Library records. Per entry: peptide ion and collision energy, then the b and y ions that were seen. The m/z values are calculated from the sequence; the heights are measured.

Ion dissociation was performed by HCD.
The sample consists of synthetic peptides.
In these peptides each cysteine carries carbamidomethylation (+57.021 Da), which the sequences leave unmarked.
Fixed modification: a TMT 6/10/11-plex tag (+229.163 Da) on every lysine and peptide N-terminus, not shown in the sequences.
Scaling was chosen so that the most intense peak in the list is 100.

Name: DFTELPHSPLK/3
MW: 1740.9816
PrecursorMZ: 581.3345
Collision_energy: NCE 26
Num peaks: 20
293.710 5 y3^2
337.226 4 y4^2
345.197 2 b1
376.276 10 y1
405.755 5 y5^2
454.282 24 y6^2
489.360 4 y2
510.824 9 y7^2
535.279 47 b7^2
578.795 63 b8^2
586.413 100 y3
593.313 2 b3
673.445 47 y4
683.864 1 b10^2
722.356 35 b4
810.503 9 y5
835.440 53 b5
907.556 3 y6
932.493 2 b6
1069.552 2 b7

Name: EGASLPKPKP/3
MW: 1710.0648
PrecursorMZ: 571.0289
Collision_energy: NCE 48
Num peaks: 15
116.071 4 y1
359.213 37 b1
416.234 26 b2
464.323 7 y4^2
473.328 38 y2
487.271 52 b3
512.850 16 y5^2
569.392 12 y6^2
570.381 89 y3
574.303 100 b4
612.908 1 y7^2
676.937 1 y9^2
687.387 47 b5
927.639 4 y4
1024.692 5 y5

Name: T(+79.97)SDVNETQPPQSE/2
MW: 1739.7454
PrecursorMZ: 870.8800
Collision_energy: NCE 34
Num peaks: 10
148.060 1 y1
363.151 3 y3
411.184 6 b1
460.204 16 y4
557.257 100 y5
613.243 7 b3
826.355 4 b5
955.397 5 b6
1056.445 1 b7
1184.503 11 b8

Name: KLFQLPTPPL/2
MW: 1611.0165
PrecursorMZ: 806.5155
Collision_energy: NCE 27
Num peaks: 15
229.155 7 y2
326.207 100 y3
427.255 1 y4
524.308 10 y5
544.865 18 b5^2
587.428 1 b1
593.392 3 b6^2
637.392 2 y6
643.915 46 b7^2
692.442 2 b8^2
700.512 1 b2
847.581 2 b3
975.639 5 b4
1088.723 20 b5
1286.824 40 b7

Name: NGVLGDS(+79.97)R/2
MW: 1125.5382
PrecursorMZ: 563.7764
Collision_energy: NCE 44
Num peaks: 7
175.119 74 y1
344.213 23 b1
401.235 49 b2
500.303 100 b3
613.387 34 b4
670.409 19 b5
785.435 13 b6